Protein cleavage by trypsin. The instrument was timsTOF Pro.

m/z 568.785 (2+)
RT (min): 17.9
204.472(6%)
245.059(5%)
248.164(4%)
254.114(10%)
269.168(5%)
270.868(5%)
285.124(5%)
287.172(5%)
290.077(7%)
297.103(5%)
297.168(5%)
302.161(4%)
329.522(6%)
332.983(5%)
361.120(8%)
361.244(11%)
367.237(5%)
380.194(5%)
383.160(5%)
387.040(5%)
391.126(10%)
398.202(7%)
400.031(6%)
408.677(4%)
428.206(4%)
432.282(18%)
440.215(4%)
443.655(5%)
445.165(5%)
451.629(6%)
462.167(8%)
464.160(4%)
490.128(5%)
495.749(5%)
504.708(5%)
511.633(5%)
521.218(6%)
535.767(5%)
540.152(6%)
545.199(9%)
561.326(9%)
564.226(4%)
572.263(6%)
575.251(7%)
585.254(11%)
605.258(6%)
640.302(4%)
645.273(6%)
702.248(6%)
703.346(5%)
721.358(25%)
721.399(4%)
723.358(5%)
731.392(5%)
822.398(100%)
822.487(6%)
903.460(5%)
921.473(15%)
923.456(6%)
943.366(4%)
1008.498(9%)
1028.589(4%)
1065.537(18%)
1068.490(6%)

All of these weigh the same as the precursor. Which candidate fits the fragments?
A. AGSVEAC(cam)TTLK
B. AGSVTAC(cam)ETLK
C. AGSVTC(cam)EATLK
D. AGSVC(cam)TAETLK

C
Series b and y, matched ions: 5 for A, 6 for B, 8 for C and 6 for D.

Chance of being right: 0.99
Assignments:
C(cam)EA internal: 361.12
y3: 361.24
TC(cam)E internal: 391.13
b5-H2O: 398.20
y4: 432.28
TC(cam)EA internal: 462.17
y9-H2O²⁺: 495.75
y5: 561.33
y6-H2O: 703.35
y6: 721.36
y7: 822.40
y8-H2O: 903.46
y8: 921.47
y9: 1008.50
y10: 1065.54